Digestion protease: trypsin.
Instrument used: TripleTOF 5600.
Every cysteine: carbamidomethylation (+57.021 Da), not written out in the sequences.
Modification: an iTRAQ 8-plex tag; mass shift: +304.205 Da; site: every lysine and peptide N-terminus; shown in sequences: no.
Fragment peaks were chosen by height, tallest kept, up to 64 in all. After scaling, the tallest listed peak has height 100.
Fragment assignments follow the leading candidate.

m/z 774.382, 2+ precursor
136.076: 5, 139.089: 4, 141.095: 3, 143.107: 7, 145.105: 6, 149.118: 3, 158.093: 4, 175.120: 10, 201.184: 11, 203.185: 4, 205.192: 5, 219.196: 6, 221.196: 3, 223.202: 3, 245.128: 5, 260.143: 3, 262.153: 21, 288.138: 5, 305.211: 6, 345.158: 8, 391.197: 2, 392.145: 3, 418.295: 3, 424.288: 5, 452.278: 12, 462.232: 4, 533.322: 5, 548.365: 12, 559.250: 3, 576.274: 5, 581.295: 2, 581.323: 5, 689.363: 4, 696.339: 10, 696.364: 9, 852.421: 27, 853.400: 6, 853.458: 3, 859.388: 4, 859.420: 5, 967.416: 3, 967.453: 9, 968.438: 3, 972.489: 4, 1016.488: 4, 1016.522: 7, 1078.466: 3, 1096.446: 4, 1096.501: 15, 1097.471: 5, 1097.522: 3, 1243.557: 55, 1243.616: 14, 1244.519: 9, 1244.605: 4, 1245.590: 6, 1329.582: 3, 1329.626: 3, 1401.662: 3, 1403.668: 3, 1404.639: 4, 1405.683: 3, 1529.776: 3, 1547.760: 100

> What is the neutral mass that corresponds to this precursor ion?
1546.749 Da, calculated as (m/z − 1.00728) × 2.

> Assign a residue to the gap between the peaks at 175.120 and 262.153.
It works out to 87.033, which fits serine (S) (residue mass 87.032).

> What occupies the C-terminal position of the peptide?
Arginine, written R.

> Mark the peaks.
175.120 [y1]; 262.153 [y2]; 391.197 [y3]; 462.232 [y4]; 576.274 [y5]; 689.363 [y6]; 852.421 [y7]; 967.453 [y8]; 1096.501 [y9]; 452.278 [b1]; 581.323 [b2]; 696.339 [b3]; 859.420 [b4]; 972.489 [b5]; 158.093 [y1-NH3]; 245.128 [y2-NH3]; 559.250 [y5-NH3]; 1078.466 [y9-H2O]; 424.288 [a1]; 1547.760 [prec]; 136.076 [imm Y]

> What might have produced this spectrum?
FEDYLNAESR - 99%